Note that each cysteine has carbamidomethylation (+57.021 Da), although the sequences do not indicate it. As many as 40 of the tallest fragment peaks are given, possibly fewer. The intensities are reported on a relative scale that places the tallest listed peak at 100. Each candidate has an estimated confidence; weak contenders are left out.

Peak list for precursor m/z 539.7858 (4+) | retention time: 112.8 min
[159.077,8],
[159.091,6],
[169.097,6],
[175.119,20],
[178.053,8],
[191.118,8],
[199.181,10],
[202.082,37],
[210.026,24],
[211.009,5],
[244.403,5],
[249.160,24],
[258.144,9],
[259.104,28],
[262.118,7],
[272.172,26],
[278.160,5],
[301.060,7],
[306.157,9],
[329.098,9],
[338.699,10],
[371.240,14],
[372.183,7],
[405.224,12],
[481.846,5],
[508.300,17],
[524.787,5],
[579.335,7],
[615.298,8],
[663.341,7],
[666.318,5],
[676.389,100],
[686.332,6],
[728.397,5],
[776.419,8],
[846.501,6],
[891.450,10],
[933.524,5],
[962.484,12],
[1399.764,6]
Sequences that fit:
* YLKEELDAFNSGLPAHVPR (secure, 99%)
Chemical formula: C98H150N26O29
Theoretical neutral mass: 2155.1062 Da
Mass error: +3.7 ppm
Matched intensity: 73%
Bond coverage: 12 of 18
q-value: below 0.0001
Protein: Uncharacterized protein (LtaPh_1612200, A0A640KCQ4)
Organism: Leishmania tarentolae
Precursor neutral mass: 2155.114 Da
Fragment matches:
[159.077,8] = ?,
[159.091,6] = ?,
[169.097,6] = PA internal,
[175.119,20] = y1,
[178.053,8] = ?,
[191.118,8] = ?,
[199.181,10] = ?,
[202.082,37] = NS internal,
[210.026,24] = ?,
[211.009,5] = ?,
[244.403,5] = ?,
[249.160,24] = a2,
[258.144,9] = KE internal,
[259.104,28] = NSG internal,
[262.118,7] = FN internal,
[272.172,26] = y2,
[278.160,5] = ?,
[301.060,7] = ?,
[306.157,9] = PAH internal,
[329.098,9] = ?,
[338.699,10] = y6²⁺,
[371.240,14] = y3,
[372.183,7] = ?,
[405.224,12] = PAHV internal,
[481.846,5] = ?,
[508.300,17] = y4,
[524.787,5] = ?,
[579.335,7] = y5,
[615.298,8] = ?,
[663.341,7] = b5,
[666.318,5] = ?,
[676.389,100] = y6,
[686.332,6] = ?,
[728.397,5] = ?,
[776.419,8] = b6,
[846.501,6] = y8,
[891.450,10] = b7,
[933.524,5] = y9,
[962.484,12] = b8,
[1399.764,6] = ?

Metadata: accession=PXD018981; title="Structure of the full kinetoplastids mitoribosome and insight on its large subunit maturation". Species in the dataset: Leishmania tarentolae and Trypanosoma cruzi cruzi. Proteins were subjected to digestion with trypsin. Measured on Q Exactive.